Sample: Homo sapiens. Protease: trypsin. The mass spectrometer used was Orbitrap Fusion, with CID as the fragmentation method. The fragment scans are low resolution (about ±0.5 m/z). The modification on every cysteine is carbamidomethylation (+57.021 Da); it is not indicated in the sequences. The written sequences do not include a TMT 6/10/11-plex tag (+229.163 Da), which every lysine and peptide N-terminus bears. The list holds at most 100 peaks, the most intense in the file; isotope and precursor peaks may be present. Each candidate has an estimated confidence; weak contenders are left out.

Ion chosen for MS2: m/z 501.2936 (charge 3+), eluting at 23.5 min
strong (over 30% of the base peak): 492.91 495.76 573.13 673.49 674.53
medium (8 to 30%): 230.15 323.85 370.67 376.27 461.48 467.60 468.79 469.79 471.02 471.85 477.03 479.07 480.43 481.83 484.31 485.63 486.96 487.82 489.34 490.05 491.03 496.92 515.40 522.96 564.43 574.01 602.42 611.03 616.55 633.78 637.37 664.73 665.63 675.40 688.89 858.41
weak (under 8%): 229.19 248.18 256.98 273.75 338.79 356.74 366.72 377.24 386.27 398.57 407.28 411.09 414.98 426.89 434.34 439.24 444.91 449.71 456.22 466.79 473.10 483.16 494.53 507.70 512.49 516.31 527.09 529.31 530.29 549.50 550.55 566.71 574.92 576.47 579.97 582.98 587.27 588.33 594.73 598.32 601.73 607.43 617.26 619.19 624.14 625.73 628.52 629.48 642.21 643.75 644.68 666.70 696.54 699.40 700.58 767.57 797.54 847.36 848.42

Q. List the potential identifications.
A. SGLSVSSLRPNR 0.90

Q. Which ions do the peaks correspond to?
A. 486.96 b3+ | 847.36 b7+ | 848.42 b7+ 13C